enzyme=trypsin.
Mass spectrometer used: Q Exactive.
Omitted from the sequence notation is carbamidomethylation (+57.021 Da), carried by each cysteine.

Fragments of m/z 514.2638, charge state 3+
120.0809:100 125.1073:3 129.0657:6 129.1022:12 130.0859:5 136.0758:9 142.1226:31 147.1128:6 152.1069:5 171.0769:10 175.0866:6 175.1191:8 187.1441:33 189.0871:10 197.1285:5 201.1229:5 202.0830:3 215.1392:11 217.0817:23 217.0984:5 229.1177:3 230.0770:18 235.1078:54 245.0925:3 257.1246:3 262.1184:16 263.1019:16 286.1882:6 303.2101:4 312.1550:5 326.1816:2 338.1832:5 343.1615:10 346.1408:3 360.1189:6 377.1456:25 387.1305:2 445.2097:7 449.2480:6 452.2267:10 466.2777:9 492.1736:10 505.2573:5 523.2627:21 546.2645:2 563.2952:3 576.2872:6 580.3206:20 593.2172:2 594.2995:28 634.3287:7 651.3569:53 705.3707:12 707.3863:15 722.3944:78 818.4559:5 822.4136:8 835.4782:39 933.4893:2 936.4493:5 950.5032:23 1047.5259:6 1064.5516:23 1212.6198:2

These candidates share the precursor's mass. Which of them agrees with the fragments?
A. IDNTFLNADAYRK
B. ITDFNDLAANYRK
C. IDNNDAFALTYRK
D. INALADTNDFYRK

B, i.e. ITDFNDLAANYRK.

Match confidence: 0.99
Marked peaks:
imm. F: 120.0809
y1-H2O+: 129.1022
y1-NH3+: 130.0859
imm. Y: 136.0758
y1+: 147.1128
a2+: 187.1441
internal-TD-CO: 189.0871
b2-H2O+: 197.1285
internal-DL-CO: 201.1229
internal-ND-CO: 202.0830
b2+: 215.1392
internal-TD: 217.0817
internal-DL: 229.1177
internal-ND: 230.0770
internal-DF-CO: 235.1078
internal-AAN: 257.1246
internal-FN: 262.1184
internal-DF: 263.1019
y2-NH3+: 286.1882
y2+: 303.2101
b3-H2O+: 312.1550
y5++: 326.1816
internal-NDL: 343.1615
internal-DFN: 377.1456
y3-NH3+: 449.2480
y3+: 466.2777
internal-DFND: 492.1736
y4-NH3+: 563.2952
y4+: 580.3206
y5-NH3+: 634.3287
y5+: 651.3569
y6-NH3+: 705.3707
y6+: 722.3944
y7-NH3+: 818.4559
y7+: 835.4782
y8+: 950.5032
y9-NH3+: 1047.5259
y9+: 1064.5516